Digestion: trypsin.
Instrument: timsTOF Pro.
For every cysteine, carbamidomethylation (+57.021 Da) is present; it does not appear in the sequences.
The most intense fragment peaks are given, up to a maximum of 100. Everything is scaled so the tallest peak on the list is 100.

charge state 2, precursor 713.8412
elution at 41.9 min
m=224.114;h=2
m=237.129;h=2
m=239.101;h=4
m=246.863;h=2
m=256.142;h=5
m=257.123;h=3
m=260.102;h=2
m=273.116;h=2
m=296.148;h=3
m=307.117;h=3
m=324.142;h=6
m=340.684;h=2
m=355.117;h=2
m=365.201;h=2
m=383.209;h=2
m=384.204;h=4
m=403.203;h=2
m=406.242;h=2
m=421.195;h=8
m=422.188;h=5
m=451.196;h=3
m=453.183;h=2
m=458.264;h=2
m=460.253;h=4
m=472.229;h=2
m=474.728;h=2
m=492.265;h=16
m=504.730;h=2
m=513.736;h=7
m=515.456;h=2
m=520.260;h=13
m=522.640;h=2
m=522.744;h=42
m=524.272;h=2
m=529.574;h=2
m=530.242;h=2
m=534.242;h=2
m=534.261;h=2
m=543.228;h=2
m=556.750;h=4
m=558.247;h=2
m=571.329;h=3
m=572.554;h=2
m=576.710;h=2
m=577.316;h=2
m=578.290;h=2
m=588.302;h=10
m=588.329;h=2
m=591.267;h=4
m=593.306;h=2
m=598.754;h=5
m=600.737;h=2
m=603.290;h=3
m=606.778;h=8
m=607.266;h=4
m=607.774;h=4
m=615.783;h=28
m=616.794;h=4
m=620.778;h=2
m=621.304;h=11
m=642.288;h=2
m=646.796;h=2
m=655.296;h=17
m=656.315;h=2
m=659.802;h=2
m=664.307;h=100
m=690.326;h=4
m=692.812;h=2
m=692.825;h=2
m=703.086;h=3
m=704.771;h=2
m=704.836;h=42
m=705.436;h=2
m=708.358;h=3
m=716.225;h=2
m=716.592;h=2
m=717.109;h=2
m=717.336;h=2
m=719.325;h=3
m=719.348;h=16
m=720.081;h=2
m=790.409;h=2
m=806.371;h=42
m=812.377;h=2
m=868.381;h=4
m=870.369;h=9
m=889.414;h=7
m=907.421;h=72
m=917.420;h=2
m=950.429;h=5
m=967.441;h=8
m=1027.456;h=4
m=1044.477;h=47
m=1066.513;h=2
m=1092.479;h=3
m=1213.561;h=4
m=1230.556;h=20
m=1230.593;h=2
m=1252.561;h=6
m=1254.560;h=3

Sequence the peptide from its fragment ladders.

The precursor ion at m/z 713.8412 carries charge 2+, so its neutral mass is 1425.668 Da.

y ions read from the C-terminal end; the starting point is water plus a proton (19.018):
y? 460.253: +441.235 = an open gap
y? 588.302: +128.049 = Q
y? 719.348: +131.046 = M
y? 806.371: +87.023 = S
y? 907.421: +101.050 = T
y? 1044.477: +137.056 = H
y? 1230.556: +186.079 = W
What remains between the final y ion and the whole peptide (MH+)? 196.12 = a gap (could be P + V, in either order)

Beginning at a proton (1.007), read the b ions from the N-terminus:
b? 383.209: +382.202 = an open gap
b? 520.260: +137.051 = H
b? 621.304: +101.044 = T
b? 967.441: +346.137 = an open gap
b? 1066.513: +99.072 = V
b? 1252.561: +186.048 = a gap (could be A + D, or E + G, in either order)
Taking water and the last b ion from MH+ leaves 156.10 = R

So far the sequence reads <gap 196.12>WHTSMQV<gap 186.048>R, with masses in place of the unread parts.

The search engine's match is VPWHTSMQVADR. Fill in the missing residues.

196.12 Da is VP, whose residues add up to 196.121.
186.048 Da is AD, whose residues add up to 186.064.
Total: 1425.682 Da calculated, 1425.668 Da from the precursor.

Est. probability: 99%
Labelled peaks:
260.102  internal MQ
273.116  y2-NH3
296.148  internal WH-CO
324.142  internal WH
365.201  b3-H2O
383.209  b3
421.195  internal PWH
460.253  y4
492.265  a4
513.736  y9-H2O²⁺
520.260  b4
522.744  y9²⁺
588.302  y5
603.290  b5-H2O
606.778  y10-H2O²⁺
607.266  y10-NH3²⁺
615.783  y10²⁺
621.304  b5
655.296  y11-H2O²⁺
664.307  y11²⁺
690.326  b6-H2O
704.836  precursor-H2O²⁺
719.348  y6
806.371  y7
889.414  y8-H2O
907.421  y8
950.429  b8-NH3
967.441  b8
1027.456  y9-NH3
1044.477  y9
1066.513  b9
1230.556  y10
1252.561  b11